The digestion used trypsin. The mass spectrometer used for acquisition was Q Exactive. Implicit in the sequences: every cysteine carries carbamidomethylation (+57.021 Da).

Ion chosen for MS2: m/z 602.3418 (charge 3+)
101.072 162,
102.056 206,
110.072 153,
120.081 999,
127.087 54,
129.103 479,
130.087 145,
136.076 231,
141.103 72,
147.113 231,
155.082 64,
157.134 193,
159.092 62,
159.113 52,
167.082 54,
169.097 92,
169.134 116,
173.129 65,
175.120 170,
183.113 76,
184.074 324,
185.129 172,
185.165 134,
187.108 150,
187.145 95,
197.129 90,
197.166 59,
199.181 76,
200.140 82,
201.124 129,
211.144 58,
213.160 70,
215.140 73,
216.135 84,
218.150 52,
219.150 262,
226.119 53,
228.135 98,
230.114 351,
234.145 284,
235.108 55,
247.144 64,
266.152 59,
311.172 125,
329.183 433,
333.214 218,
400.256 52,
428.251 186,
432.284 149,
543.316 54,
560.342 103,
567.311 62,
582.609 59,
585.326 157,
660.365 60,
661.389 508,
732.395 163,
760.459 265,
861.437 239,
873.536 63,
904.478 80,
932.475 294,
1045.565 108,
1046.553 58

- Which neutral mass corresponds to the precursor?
  1804.004 Da, obtained as 3 × (m/z − 1.00728).

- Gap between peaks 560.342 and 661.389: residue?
  Subtraction gives 101.047, which matches the residue mass of threonine (T) (101.048).

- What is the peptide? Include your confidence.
  1) KLLDDFEALVTQVVSK, 99%

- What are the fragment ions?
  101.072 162 [Q immonium],
102.056 206 [E immonium],
110.072 153 [unassigned],
120.081 999 [F immonium],
127.087 54 [unassigned],
129.103 479 [y1-H2O+],
130.087 145 [y1-NH3+],
136.076 231 [unassigned],
141.103 72 [unassigned],
147.113 231 [y1+],
155.082 64 [unassigned],
157.134 193 [int(AL-CO)],
159.092 62 [unassigned],
159.113 52 [int(VS-CO)],
167.082 54 [unassigned],
169.097 92 [int(VS-H2O)],
169.134 116 [b3-H2O++],
173.129 65 [int(VT-CO)],
175.120 170 [unassigned],
183.113 76 [int(VT-H2O)],
184.074 324 [unassigned],
185.129 172 [int(AL)],
185.165 134 [int(LV-CO)],
187.108 150 [int(VS)],
187.145 95 [unassigned],
197.129 90 [unassigned],
197.166 59 [unassigned],
199.181 76 [unassigned],
200.140 82 [int(QV-CO)],
201.124 129 [int(VT)],
211.144 58 [unassigned],
213.160 70 [int(LV)],
215.140 73 [unassigned],
216.135 84 [y2-H2O+],
218.150 52 [unassigned],
219.150 262 [unassigned],
226.119 53 [unassigned],
228.135 98 [int(QV)],
230.114 351 [int(TQ)],
234.145 284 [y2+],
235.108 55 [unassigned],
247.144 64 [unassigned],
266.152 59 [unassigned],
311.172 125 [int(VTQ-H2O)],
329.183 433 [int(VTQ)],
333.214 218 [y3+],
400.256 52 [unassigned],
428.251 186 [int(VTQV)],
432.284 149 [y4+],
543.316 54 [y5-NH3+],
560.342 103 [y5+],
567.311 62 [b5-H2O+],
582.609 59 [unassigned],
585.326 157 [b5+],
660.365 60 [unassigned],
661.389 508 [y6+],
732.395 163 [b6+],
760.459 265 [y7+],
861.437 239 [b7+],
873.536 63 [y8+],
904.478 80 [a8+],
932.475 294 [b8+],
1045.565 108 [b9+],
1046.553 58 [unassigned]

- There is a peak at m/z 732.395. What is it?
  You are looking at b6+ at m/z 732.395, which corresponds to the first 6 residues (KLLDDF), charge 1+.